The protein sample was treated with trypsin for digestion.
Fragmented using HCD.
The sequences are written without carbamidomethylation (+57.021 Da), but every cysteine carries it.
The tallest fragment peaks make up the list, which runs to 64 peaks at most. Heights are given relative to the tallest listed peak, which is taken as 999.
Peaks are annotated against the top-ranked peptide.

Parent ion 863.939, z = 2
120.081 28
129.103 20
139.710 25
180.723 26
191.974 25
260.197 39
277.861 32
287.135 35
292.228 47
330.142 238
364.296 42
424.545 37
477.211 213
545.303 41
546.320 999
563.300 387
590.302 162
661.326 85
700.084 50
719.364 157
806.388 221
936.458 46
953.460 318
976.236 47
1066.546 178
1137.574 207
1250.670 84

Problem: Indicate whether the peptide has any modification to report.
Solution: Yes (carbamylation on the N-terminus).

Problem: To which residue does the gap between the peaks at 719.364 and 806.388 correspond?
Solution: Difference 87.024, in line with serine (S) (residue mass 87.032).

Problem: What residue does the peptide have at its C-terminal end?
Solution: It is lysine (K).

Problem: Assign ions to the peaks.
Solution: 260.197 y2, 719.364 y7, 806.388 y8, 953.460 y9, 1066.546 y10, 1137.574 y11, 1250.670 y12, 330.142 b3, 477.211 b4, 590.302 b5, 661.326 b6, 129.103 y1-18, 120.081 imm(F)

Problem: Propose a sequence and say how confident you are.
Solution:
  [Carbamyl]-TQGFLALFSGDTGEIK	0.99

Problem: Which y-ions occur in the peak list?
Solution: y2, y7, y8, y9, y10, y11 and y12.

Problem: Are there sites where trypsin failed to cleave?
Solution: None were missed.

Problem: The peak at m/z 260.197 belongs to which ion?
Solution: m/z 260.197 is y2: the last 2 residues (IK), charge 1+.

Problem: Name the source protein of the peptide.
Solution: RuvB-like 2 (RUVBL2, Q9Y230), residues 254 to 269.